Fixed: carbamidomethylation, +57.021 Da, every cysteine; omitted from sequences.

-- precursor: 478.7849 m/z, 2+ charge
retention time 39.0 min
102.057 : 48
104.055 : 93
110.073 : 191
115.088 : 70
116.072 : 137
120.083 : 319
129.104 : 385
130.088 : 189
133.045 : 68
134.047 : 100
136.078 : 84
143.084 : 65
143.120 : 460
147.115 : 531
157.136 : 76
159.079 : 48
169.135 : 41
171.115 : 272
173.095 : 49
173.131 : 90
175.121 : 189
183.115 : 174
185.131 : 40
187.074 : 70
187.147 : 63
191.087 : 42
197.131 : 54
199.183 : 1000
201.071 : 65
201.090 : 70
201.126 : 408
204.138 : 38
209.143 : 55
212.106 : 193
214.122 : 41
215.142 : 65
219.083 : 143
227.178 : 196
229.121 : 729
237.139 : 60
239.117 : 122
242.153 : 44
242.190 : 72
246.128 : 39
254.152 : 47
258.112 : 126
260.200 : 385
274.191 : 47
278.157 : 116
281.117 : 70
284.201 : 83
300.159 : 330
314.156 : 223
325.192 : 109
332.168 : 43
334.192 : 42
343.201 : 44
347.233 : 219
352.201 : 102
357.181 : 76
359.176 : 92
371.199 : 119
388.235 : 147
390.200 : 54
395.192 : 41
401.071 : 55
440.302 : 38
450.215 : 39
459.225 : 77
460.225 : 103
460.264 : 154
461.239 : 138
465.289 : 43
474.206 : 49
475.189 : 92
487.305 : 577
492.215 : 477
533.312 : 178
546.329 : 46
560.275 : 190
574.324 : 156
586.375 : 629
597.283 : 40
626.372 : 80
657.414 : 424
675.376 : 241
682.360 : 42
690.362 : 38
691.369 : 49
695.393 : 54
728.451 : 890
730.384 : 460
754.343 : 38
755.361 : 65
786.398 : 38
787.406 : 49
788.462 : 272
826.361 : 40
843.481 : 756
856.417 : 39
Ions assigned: 175.12 = y1, 274.19 = y2, 388.24 = y3, 487.31 = y4, 586.38 = y5, 657.41 = y6, 728.45 = y7, 843.48 = y8, 229.12 = b2, 300.16 = b3, 371.20 = b4, 201.13 = a2, 343.20 = a4, 242.15 = int AAV, 258.11 = int DAA, 357.18 = int DAAV
Sequence: IDAAVVNVR [high, 99%]
Modifications: none; Monoisotopic mass: 955.5451 Da; Share of listed intensity explained: 34%; Cleavages seen: 8 of 8; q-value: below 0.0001

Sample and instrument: The sample: material: bacterial cells; medium: meat simulation medium; time: exponential growth phase. The enzyme used for digestion was trypsin. MS instrument: Q Exactive HF-X | fragmentation: HCD.